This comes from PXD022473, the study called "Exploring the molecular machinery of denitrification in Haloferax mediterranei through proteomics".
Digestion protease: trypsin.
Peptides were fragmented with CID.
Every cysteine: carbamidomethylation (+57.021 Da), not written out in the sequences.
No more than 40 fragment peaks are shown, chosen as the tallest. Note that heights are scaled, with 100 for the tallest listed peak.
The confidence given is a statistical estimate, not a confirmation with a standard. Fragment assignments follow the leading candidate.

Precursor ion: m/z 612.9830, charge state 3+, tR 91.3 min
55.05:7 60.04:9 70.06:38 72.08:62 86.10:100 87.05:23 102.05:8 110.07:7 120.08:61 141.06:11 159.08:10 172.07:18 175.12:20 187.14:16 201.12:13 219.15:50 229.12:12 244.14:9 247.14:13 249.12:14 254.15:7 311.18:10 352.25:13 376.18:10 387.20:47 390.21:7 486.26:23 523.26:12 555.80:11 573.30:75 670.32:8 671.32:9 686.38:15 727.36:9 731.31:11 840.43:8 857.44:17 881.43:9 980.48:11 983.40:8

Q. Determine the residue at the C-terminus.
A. Arginine (R).

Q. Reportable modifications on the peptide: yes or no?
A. No, there is none to report.

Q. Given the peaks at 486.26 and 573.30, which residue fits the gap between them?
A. The two peaks differ by 87.04; this matches serine (S), residue mass 87.03.

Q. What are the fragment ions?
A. 60.04 is imm. S | 70.06 is imm. P | 72.08 is imm. V | 86.10 is imm. L/I | 87.05 is imm. N | 102.05 is imm. E | 120.08 is imm. F | 172.07 is GN internal | 175.12 is y1 | 201.12 is LS internal | 219.15 is a2 | 247.14 is b2 | 254.15 is PGV internal | 376.18 is b3 | 387.20 is y3 | 486.26 is y4 | 523.26 is b4 | 555.80 is y11++ | 573.30 is y5 | 670.32 is b5 | 686.38 is y6 | 727.36 is b6 | 840.43 is y8-NH3 | 857.44 is y8 | 881.43 is b8 | 980.48 is b9

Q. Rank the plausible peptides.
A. FVEFFGPGVGNLSVPDR
Conf.: very high
Close rivals: none found

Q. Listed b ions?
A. b2, b3, b4, b5, b6, b8 and b9.

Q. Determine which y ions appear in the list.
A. y1, y3, y4, y5, y6, y8 and y11.

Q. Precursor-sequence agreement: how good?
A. The theoretical value, m/z 612.9808, yields a relative error of +3.6 ppm.